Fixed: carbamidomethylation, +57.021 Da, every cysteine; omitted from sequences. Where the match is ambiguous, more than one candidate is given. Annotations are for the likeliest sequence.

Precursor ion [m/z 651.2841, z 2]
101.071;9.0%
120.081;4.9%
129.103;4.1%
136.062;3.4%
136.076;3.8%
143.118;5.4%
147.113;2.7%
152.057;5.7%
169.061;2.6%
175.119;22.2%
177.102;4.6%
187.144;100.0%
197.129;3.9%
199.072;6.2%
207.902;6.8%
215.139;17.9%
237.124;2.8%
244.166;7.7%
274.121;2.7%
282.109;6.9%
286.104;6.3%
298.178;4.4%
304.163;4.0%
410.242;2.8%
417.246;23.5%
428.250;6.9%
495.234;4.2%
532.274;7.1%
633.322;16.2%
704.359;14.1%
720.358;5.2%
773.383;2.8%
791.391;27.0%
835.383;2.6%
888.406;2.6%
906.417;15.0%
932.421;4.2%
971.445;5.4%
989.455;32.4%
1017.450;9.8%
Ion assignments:
y1: 175.119
y2: 304.163
y3: 417.246
y4: 532.274
y5: 633.322
y6: 704.359
y7: 791.391
y8: 906.417
b2: 215.139
y7-H2O: 773.383
y8-H2O: 888.406
y9-H3PO4: 989.455
y9-H3PO4++: 495.234
b2-H2O: 197.129
b3-H3PO4: 298.178
a2: 187.144
Rank 1: TLT(ph)DSATDLER
Match probability: 0.99
Other possibilities: none
PTMs: phosphorylation on T3
Elemental formula: C49H85N14O25P
Share of listed intensity explained: 71%
Bonds covered: 9 of 10
Organism: Neurospora crassa

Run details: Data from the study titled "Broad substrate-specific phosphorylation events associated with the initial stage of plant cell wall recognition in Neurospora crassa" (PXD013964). Species of origin: Neurospora crassa. Sample conditions: strain: FGSC 2489; genotype: wild type; medium: Vogel's salts, pre-grown on 2% sucrose; treatment: cellobiose; dose: 0.5%; time: 2 minute; extract: IMAC phosphopeptide enrichment. For digestion, trypsin was used. MS used: Q Exactive.